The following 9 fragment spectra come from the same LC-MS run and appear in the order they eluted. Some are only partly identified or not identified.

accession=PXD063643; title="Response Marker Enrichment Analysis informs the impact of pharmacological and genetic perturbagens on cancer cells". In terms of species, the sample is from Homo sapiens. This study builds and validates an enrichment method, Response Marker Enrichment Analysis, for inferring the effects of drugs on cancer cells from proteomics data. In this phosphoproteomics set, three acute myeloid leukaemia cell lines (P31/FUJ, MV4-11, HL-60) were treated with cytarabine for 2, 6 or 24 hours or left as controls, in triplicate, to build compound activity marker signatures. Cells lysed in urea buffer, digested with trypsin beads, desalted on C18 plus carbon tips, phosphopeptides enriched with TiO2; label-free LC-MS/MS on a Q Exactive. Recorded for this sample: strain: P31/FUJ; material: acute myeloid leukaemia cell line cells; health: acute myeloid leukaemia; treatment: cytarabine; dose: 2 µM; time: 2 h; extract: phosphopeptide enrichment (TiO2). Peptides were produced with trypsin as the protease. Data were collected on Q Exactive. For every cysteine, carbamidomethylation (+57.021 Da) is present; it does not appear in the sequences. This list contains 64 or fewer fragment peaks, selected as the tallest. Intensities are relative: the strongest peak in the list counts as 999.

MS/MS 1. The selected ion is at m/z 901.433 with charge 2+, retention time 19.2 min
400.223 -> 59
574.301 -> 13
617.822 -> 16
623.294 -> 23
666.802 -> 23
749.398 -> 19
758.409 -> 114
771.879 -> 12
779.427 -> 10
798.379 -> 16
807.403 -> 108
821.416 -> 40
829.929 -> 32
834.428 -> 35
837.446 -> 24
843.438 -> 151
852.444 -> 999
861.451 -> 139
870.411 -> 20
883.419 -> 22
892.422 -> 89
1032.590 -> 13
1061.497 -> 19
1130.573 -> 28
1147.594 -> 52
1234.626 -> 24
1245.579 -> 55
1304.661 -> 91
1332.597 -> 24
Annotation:
- y3 +PQR, 400.223
- y9, 1061.497
- y11 +PS, 1245.579
- y11^2, 623.294
- y12 +S, 1332.597
- y12^2, 666.802
- y15^2 +PLA, 807.403
- y7-H3PO4, 779.427
- y11-H3PO4, 1147.594
- y11-H3PO4^2, 574.301
- y12-H3PO4, 1234.626
- y12-H3PO4^2, 617.822
- y15-H3PO4^2, 758.409
- y15-H2O^2, 798.379
- b14-H3PO4, 1304.661
- parent-H3PO4^2, 852.444
- parent-H2O^2, 892.422
Peptide: STPLASPSPSPGRS[+79.9663]PQR, probability 70%; alternatively STPLASPSPS[+79.9663]PGRSPQR, probability 15%
The site of the modification is ambiguous.

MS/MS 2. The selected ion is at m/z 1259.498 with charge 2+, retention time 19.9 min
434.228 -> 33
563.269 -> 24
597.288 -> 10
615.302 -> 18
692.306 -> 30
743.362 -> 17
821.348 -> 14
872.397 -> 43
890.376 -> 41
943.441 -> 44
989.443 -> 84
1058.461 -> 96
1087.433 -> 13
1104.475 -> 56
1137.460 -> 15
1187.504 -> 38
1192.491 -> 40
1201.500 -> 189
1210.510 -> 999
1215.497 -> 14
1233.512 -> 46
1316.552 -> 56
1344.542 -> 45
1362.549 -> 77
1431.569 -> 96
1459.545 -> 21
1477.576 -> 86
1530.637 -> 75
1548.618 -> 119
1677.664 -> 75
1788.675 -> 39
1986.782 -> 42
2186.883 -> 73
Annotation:
- y4, 434.228
- y5 +E, 563.269
- y6 +E, 692.306
- y7 +E, 821.348
- y9 +VS[+79.9663], 1087.433
- b5, 615.302
- b6 +Q, 743.362
- b7 +E, 872.397
- b8 +A, 943.441
- b9 +D, 1058.461
- b10 +E, 1187.504
- b11 +E, 1316.552
- b12 +D, 1431.569
- b13 +V, 1530.637
- y8-H3PO4, 890.376
- y9-H3PO4, 989.443
- y10-H3PO4, 1104.475
- y11-H3PO4, 1233.512
- y12-H3PO4, 1362.549
- y13-H3PO4, 1477.576
- y14-H3PO4, 1548.618
- y15-H3PO4, 1677.664
- b5-H2O, 597.288
- b17-H3PO4, 1986.782
- b19-H3PO4, 2186.883
- b20-H3PO4^2, 1137.460
- parent-H3PO4^2, 1210.510
Peptide: KVEEEQEADEEDVS[+79.9663]EEEAESK, probability 99%

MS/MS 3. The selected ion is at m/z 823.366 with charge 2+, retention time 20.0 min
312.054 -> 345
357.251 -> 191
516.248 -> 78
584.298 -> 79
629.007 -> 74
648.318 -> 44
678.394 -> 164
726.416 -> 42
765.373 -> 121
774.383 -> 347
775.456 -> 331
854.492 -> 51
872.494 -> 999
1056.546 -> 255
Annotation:
- y3 +PLK, 357.251
- y6 +PSH, 678.394
- y7 +P, 775.456
- y8 +P, 872.494
- y8-H2O, 854.492
- y10-H3PO4, 1056.546
- parent-H3PO4^2, 774.383
Peptide: FSEQDS[+79.9663]PPPSHPLK, probability 90%

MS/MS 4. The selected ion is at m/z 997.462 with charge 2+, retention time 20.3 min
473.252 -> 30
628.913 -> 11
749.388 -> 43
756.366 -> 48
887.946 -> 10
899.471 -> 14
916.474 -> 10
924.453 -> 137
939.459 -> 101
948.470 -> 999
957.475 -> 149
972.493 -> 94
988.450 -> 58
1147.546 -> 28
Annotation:
- y5, 473.252
- y8 +PGE, 756.366
- y10 +PA, 924.453
- b7, 749.388
- y13-H3PO4, 1147.546
- b10-H3PO4, 972.493
- parent-H3PO4^2, 948.470
- parent-H2O^2, 988.450
Peptide: RTPAPPEPGS[+79.9663]PAPGEGPSGR, probability 60%

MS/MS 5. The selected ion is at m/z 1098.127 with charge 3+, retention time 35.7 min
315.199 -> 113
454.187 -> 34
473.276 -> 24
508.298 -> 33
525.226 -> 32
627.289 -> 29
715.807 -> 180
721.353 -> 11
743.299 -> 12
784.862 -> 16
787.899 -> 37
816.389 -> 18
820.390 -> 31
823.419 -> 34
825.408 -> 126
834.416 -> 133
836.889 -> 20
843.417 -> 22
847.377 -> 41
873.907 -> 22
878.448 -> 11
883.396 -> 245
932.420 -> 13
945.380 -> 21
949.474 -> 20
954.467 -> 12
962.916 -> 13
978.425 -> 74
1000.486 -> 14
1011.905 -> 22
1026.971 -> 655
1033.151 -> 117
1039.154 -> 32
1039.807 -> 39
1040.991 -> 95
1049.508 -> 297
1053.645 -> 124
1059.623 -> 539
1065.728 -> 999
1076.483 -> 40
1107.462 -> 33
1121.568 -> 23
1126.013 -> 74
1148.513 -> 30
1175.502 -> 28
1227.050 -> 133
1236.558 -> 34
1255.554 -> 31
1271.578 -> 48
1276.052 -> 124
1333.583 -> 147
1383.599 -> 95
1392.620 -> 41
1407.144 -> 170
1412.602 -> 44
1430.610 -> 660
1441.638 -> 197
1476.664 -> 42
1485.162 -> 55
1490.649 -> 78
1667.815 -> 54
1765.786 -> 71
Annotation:
- y3 +PAK, 315.199
- y5 +GT, 473.276
- b6, 743.299
- b8 +SD, 945.380
- b11 +VAR, 1271.578
- b14^2 +PEA, 784.862
- b15^2 +A, 820.390
- y14-NH3, 1412.602
- y29-NH3^2, 1490.649
- b11-H2O^2, 627.289
- b17-H3PO4, 1765.786
- b17-H3PO4^2, 883.396
Peptide: KS[+79.9663]SFNVSDVARPEAAGS[+79.9663]PPEEGGCTEGTPAK, probability 35%; alternatively KSS[+79.9663]FNVSDVARPEAAGS[+79.9663]PPEEGGCTEGTPAK, probability 30%; alternatively KSSFNVS[+79.9663]DVARPEAAGS[+79.9663]PPEEGGCTEGTPAK, probability 15%
The site of the modification is ambiguous.

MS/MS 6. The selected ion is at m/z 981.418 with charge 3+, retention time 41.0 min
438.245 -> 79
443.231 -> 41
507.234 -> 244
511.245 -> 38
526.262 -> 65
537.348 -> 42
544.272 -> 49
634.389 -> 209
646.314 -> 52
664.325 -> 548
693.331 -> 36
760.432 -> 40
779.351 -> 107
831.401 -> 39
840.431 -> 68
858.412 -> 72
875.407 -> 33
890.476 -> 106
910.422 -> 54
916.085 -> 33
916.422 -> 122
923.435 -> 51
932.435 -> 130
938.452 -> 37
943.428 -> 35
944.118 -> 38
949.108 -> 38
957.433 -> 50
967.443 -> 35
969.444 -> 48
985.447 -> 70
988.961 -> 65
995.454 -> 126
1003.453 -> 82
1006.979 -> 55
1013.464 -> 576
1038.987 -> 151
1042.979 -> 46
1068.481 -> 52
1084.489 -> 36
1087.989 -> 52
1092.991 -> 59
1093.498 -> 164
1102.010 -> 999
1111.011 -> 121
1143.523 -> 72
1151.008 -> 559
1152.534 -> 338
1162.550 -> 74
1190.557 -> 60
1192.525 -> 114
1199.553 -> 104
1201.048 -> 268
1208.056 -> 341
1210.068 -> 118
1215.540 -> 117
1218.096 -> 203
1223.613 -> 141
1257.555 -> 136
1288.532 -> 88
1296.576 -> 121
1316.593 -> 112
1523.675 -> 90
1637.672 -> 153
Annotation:
- y6, 664.325
- y7 +D, 779.351
- y8 +H, 916.422
- y9 +P, 1013.464
- y9^2, 507.234
- y11 +PI, 1223.613
- b5, 443.231
- b6 +T, 544.272
- y6-H2O, 646.314
- y9-H2O, 995.454
- y20-H3PO4^2, 1151.008
- b6-H2O, 526.262
Peptide: SGGLQTPECLS[+79.9663]REGS[+79.9663]PIPHDPEFGSK, probability 85%; alternatively SGGLQT[+79.9663]PECLSREGS[+79.9663]PIPHDPEFGSK, probability 5%
The site of the modification is ambiguous.

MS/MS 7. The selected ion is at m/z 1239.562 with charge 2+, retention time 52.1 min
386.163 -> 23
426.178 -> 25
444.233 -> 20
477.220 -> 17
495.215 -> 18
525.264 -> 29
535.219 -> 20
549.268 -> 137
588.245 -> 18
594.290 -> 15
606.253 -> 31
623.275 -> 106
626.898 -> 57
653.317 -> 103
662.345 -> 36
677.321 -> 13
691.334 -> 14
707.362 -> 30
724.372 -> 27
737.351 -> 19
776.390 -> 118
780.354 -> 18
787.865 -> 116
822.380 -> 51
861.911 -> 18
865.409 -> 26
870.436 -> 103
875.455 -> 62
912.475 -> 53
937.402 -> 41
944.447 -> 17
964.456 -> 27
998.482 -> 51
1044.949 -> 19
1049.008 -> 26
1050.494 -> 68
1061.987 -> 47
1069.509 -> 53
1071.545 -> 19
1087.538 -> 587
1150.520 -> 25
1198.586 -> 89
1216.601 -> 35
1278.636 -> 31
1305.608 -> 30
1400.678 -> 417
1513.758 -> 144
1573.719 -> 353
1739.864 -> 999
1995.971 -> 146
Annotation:
- y4, 549.268
- y5 +I, 662.345
- y6 +N, 776.390
- y7 +V, 875.455
- y9 +PD, 1087.538
- y12 +GQQ, 1400.678
- y13 +L, 1513.758
- y15 +PE, 1739.864
- y15^2, 870.436
- y10-NH3, 1198.586
- y15-NH3^2, 861.911
- b4-H3PO4, 386.163
- PELGQ internal, 525.264
Peptide: QSST[+79.9663]PSAPELGQQPDVNISEWK, probability 40%; alternatively QSSTPS[+79.9663]APELGQQPDVNISEWK, probability 30%; alternatively QSS[+79.9663]TPSAPELGQQPDVNISEWK, probability 15%; alternatively QS[+79.9663]STPSAPELGQQPDVNISEWK, probability 5%
The site of the modification is ambiguous.

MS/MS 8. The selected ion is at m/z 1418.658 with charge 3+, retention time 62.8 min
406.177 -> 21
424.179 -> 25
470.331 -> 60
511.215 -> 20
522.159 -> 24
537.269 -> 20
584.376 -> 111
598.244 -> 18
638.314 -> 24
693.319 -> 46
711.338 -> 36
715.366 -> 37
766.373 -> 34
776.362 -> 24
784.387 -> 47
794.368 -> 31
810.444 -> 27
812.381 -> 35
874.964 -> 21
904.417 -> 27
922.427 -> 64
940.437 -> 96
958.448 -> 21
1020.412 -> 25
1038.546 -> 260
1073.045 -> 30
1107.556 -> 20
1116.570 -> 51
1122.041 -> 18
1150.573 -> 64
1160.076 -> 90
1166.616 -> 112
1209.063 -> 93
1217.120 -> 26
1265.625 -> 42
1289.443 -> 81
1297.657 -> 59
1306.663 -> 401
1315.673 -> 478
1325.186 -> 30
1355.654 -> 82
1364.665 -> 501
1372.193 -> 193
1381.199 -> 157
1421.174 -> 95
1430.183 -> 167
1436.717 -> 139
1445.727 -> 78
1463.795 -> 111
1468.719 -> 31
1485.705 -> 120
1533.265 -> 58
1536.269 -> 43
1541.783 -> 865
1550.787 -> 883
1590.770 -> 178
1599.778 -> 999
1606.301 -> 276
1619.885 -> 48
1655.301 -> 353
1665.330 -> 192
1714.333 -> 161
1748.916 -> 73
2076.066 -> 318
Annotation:
- y4, 470.331
- y5 +N, 584.376
- y11, 1166.616
- y14 +PTV, 1463.795
- y15 +R, 1619.885
- y15^2, 810.444
- y16 +E, 1748.916
- y16^2, 874.964
- y19 +PTE, 2076.066
- y19^2, 1038.546
- y20^2 +S[+79.9663], 1122.041
- y22^2 +SS, 1209.063
- y23^2 +L, 1265.625
- y25^2 +PT, 1364.665
- y26^2 +M, 1430.183
- y29^2 +PIE, 1599.778
- y31^2 +TQ, 1714.333
- y20-H3PO4^2, 1073.045
- y21-H3PO4^2, 1116.570
- y22-H3PO4^2, 1160.076
- y25-H3PO4^2, 1315.673
- y25-H2O^2, 1355.654
- y26-H3PO4^2, 1381.199
- y26-H2O^2, 1421.174
- y27-H3PO4^2, 1445.727
- y27-H2O^2, 1485.705
- y29-H3PO4^2, 1550.787
- y29-H2O^2, 1590.770
- y30-NH3^2, 1655.301
- y31-H3PO4^2, 1665.330
- b5-H2O, 522.159
- b10-H3PO4, 958.448
Peptide: SSS[+79.9663]PTSSLTQPIEMPTLSSS[+79.9663]PTEERPTVGPGQQDNPLLK, probability 60%; alternatively SS[+79.9663]SPTSSLTQPIEMPTLSSS[+79.9663]PTEERPTVGPGQQDNPLLK, probability 15%; alternatively S[+79.9663]SSPTSSLTQPIEMPTLSSS[+79.9663]PTEERPTVGPGQQDNPLLK, probability 5%
The site of the modification is ambiguous.

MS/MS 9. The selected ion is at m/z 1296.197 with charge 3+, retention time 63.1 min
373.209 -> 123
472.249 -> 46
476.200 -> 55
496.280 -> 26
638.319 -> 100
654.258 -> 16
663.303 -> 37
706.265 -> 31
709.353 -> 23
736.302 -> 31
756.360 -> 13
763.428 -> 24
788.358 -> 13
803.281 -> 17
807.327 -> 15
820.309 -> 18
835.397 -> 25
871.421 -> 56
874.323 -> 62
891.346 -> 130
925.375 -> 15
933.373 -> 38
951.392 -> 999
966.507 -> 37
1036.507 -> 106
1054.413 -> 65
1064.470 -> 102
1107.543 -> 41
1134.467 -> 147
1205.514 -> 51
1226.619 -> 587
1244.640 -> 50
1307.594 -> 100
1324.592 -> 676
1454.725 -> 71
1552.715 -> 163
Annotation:
- y5, 654.258
- y8 +PAE, 951.392
- y8^2, 476.200
- y9 +I, 1064.470
- y11 +PY, 1324.592
- y13 +DL, 1552.715
- b6, 706.265
- b7 +N, 820.309
- b8 +A, 891.346
- b9 +Y, 1054.413
- y7-H3PO4, 756.360
- y8-H2O, 933.373
- y9-H3PO4, 966.507
- y11-H3PO4, 1226.619
- y13-H3PO4, 1454.725
- b7-NH3, 803.281
- b8-NH3, 874.323
Peptide: ANFDEENAYFEDEEEDSSNVDLPYIPAENS[+79.9663]PTR, probability 80%; alternatively ANFDEENAYFEDEEEDSSNVDLPYIPAENSPT[+79.9663]R, probability 10%
The site of the modification is ambiguous.